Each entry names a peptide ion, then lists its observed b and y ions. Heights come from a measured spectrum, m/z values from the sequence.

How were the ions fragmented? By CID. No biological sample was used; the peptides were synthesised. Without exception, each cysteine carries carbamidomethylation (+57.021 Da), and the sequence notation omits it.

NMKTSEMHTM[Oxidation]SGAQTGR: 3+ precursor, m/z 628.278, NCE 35
231.127 <1> y4(2+); 232.140 <1> y2; 238.120 <1> b4(2+); 246.091 <3> b2; 281.636 <1> b5(2+);
295.156 <1> y6(2+); 333.188 <4> y3; 346.158 <1> b6(2+); 374.186 <4> b3; 411.678 <1> b7(2+);
412.190 <1> y8(2+); 461.247 <4> y4; 462.714 <6> y9(2+); 475.233 <6> b4; 480.207 <11> b8(2+);
530.731 <20> b9(2+); 531.243 <20> y10(2+); 589.305 <17> y6; 596.763 <46> y11(2+); 604.249 <8> b10(2+);
647.765 <2> b11(2+); 661.285 <1> y12(2+); 676.276 <19> b12(2+); 676.337 <19> y7; 691.308 <19> b6;
704.801 <32> y13(2+); 711.794 <1> b13(2+); 755.325 <100> y14(2+); 819.372 <64> y15(2+); 822.348 <7> b7;
823.373 <13> y8; 854.858 <3> b16(2+); 884.892 <1> y16(2+); 924.420 <16> y9; 959.407 <4> b8;
1060.455 <1> b9; 1061.479 <2> y10; 1192.520 <1> y11; 1408.594 <1> y13

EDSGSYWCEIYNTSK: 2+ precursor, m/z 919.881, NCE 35
332.109 <1> b3; 335.193 <8> y3; 389.130 <1> b4; 427.716 <1> y7(2+); 449.235 <26> y4;
476.162 <5> b5; 507.732 <1> y8(2+); 600.771 <2> y9(2+); 612.299 <73> y5; 639.226 <13> b6;
682.303 <4> y10(2+); 725.383 <28> y6; 754.330 <4> y12(2+); 797.846 <42> y13(2+); 825.305 <21> b7;
854.425 <30> y7; 855.359 <14> y14(2+); 985.336 <8> b8; 1014.456 <97> y8; 1114.378 <9> b9;
1200.535 <100> y9; 1227.462 <24> b10; 1363.599 <30> y10; 1390.526 <14> b11; 1450.631 <8> y11;
1504.568 <5> b12; 1507.652 <6> y12; 1594.684 <2> y13; 1605.616 <4> b13; 1692.648 <2> b14

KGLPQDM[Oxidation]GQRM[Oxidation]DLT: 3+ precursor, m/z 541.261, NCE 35
186.124 <1> b2; 198.634 <1> b4(2+); 233.150 <1> y2; 299.208 <6> b3; 326.160 <1> y5(2+);
348.177 <1> y3; 390.189 <1> y6(2+); 396.261 <1> b4; 422.205 <2> b8(2+); 524.319 <6> b5;
549.731 <1> y9(2+); 613.761 <1> y10(2+); 639.346 <13> b6; 651.313 <3> y5; 718.829 <1> y12(2+);
747.340 <1> y13(2+); 751.858 <100> b13(2+); 779.372 <1> y6; 786.381 <2> b7; 836.393 <1> y7;
843.403 <1> b8; 971.461 <1> b9; 983.428 <1> y8; 1098.455 <1> y9; 1127.563 <1> b10;
1226.514 <1> y10; 1323.567 <1> y11; 1436.651 <1> y12

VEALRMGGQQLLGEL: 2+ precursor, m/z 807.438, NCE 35
229.118 <1> b2; 261.145 <2> y2; 300.155 <2> b3; 318.166 <1> y3; 379.205 <2> b7(2+);
413.239 <2> b4; 431.250 <5> y4; 544.334 <2> y5; 569.341 <9> b5; 592.316 <3> b11(2+);
601.322 <4> y11(2+); 672.393 <17> y6; 677.369 <18> b13(2+); 693.382 <13> y13(2+); 700.381 <6> b6;
741.890 <100> b14(2+); 757.403 <11> b7; 757.903 <11> y14(2+); 800.451 <1> y7; 814.424 <2> b8;
857.473 <2> y8; 914.494 <3> y9; 942.483 <1> b9; 1045.535 <1> y10; 1070.541 <3> b10;
1183.625 <2> b11; 1201.636 <1> y11; 1296.709 <1> b12; 1314.720 <1> y12; 1353.731 <11> b13;
1385.757 <12> y13; 1482.773 <1> b14